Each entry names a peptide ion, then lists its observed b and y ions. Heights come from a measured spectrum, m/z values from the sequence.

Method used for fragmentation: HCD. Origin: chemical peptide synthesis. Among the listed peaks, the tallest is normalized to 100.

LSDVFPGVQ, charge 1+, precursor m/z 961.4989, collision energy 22
400.22:100 "y4";415.22:2 "b4";547.29:15 "y5";562.29:7 "b5";659.34:2 "b6";716.36:2 "b7";815.43:20 "b8"

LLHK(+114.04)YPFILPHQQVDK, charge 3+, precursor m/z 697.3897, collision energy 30
147.11:15 "y1";227.18:5 "b2";262.14:8 "y2";364.23:14 "b3";377.70:10 "y6 2+";426.22:53 "y7 2+";433.75:3 "b6 2+";482.76:6 "y8 2+"
489.27:6 "y4";507.28:16 "b7 2+";563.82:20 "b8 2+";606.37:11 "b4";617.33:10 "y5";661.37:4 "y11 2+";742.90:7 "y12 2+";754.38:18 "y6"
769.44:16 "b5";851.44:100 "y7";863.97:5 "y13 2+";865.48:3 "b13 2+";932.50:7 "y14 2+";964.52:21 "y8";972.53:7 "b15 2+";1013.56:20 "b7"
1077.61:7 "y9";1126.64:14 "b8";1239.72:8 "b9";1321.73:6 "y11"

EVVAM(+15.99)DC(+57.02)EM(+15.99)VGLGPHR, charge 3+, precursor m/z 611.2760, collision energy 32
175.12:38 "y1";205.12:2 "y3 2+";229.12:39 "b2";233.63:8 "y4 2+";312.18:5 "y2";318.68:10 "y6 2+";328.19:8 "b3";368.22:3 "y7 2+"
399.22:3 "b4";409.23:29 "y3";441.73:4 "y8 2+";466.25:69 "y4";506.26:3 "y9 2+";579.34:26 "y5";586.27:13 "y10 2+";636.36:100 "y6"
643.78:33 "y11 2+";717.30:29 "y12 2+";735.43:28 "y7";752.82:45 "y13 2+";821.32:5 "b7";882.46:13 "y8";1011.50:8 "y9";1171.53:6 "y10"
1286.56:7 "y11"

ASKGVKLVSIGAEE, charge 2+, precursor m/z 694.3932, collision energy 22
148.06:9 "y1";277.10:22 "y2";287.17:5 "b3";344.19:2 "b4";348.14:6 "y3";405.16:22 "y4";443.26:14 "b5";492.32:5 "b10 2+"
518.25:11 "y5";520.83:4 "b11 2+";556.35:23 "b12 2+";571.36:9 "b6";605.28:26 "y6";615.36:18 "y12 2+";620.87:100 "b13 2+";658.87:4 "y13 2+"
684.44:8 "b7";704.35:6 "y7";783.51:33 "b8";817.43:4 "y8";870.54:8 "b9";945.53:8 "y9";983.62:26 "b10";1040.65:10 "b11"
1044.59:1 "y10";1101.61:12 "y11";1111.68:24 "b12";1240.73:4 "b13"

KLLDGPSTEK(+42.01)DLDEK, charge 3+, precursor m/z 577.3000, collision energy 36
147.11:30 "y1";242.19:9 "b2";276.16:71 "y2";355.27:24 "b3";391.18:57 "y3";395.20:12 "y6 2+";470.30:39 "b4";504.27:53 "y4"
527.32:96 "b5";602.29:3 "y10 2+";619.29:91 "y5";624.37:7 "b6";711.40:23 "b7";789.40:100 "y6";812.45:18 "b8";918.44:41 "y7"
941.49:13 "b9";1019.49:17 "y8";1106.52:13 "y9";1226.63:2 "b11"

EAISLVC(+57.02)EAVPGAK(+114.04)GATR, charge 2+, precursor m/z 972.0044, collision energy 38
175.12:6 "y1";201.09:15 "b2";276.17:1 "y2";314.17:5 "b3";347.20:1 "y3";401.20:10 "b4";404.23:5 "y4";514.29:2 "b5"
646.36:4 "y5";715.36:2 "y13 2+";717.40:1 "y6";774.42:5 "y7";871.47:100 "y8";970.54:16 "y9";1041.58:21 "y10";1170.62:13 "y11"
1330.65:44 "y12";1429.72:19 "y13";1542.81:3 "y14";1629.84:3 "y15"